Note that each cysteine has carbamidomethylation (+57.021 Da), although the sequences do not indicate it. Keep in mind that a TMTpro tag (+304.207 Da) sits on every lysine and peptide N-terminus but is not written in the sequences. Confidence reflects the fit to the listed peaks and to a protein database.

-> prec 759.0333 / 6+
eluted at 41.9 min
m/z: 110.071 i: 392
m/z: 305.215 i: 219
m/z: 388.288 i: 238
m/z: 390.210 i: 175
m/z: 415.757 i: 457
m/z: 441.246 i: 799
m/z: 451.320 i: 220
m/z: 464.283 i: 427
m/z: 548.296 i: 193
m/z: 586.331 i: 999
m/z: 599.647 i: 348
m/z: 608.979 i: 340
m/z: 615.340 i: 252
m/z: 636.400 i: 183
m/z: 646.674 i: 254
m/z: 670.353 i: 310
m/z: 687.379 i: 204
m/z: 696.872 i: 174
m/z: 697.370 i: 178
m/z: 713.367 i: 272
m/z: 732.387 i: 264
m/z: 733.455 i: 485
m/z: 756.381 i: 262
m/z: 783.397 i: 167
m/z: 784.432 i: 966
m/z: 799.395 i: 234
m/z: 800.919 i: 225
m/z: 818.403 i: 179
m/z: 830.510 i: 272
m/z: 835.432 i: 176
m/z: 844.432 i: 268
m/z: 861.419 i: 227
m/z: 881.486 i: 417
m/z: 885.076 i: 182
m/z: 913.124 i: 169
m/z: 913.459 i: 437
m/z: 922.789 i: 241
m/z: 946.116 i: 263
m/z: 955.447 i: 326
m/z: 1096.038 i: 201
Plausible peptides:
- NRPGLSYHYAHSHLAEEEGEDKEDS(+79.97)QPPTPVSQR	possible, 55%
- NRPGLSYHYAHS(+79.97)HLAEEEGEDKEDSQPPTPVSQR	possible, 45%
These differ only in where the modification sits.
Species: Homo sapiens
Fragment assignments for the first candidate:
390.21  y3
586.33  y5
687.38  y6
784.43  y7
881.49  y8
441.25  y8^2+
615.34  b8^2+
696.87  b9^2+
732.39  b10^2+
800.92  b11^2+
844.43  b12^2+
608.98  b13^3+
646.67  b14^3+
670.35  b15^3+
713.37  b16^3+
756.38  b17^3+
799.40  b18^3+
818.40  b19^3+
861.42  b20^3+
835.43  b12-H2O^2+
110.07  immonium H
305.22  intact tag
697.37  b9^2+ iso1

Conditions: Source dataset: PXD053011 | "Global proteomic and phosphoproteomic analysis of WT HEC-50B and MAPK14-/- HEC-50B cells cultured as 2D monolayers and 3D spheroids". In terms of species, the sample is from Homo sapiens. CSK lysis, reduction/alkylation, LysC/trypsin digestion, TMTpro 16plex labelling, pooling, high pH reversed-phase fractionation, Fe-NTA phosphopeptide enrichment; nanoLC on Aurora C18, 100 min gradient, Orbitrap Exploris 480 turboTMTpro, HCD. Recorded for this sample: strain: HEC-50B; material: cells; time: 12 days culture; extract: phosphopeptides (Fe-NTA enrichment); mixed conditions: wild type and MAPK14 knockout, 2D monolayer and 3D spheroid; fraction: 3. Protein digestion was performed with trypsin. The spectra come from Orbitrap Exploris 480, and fragmentation was by HCD.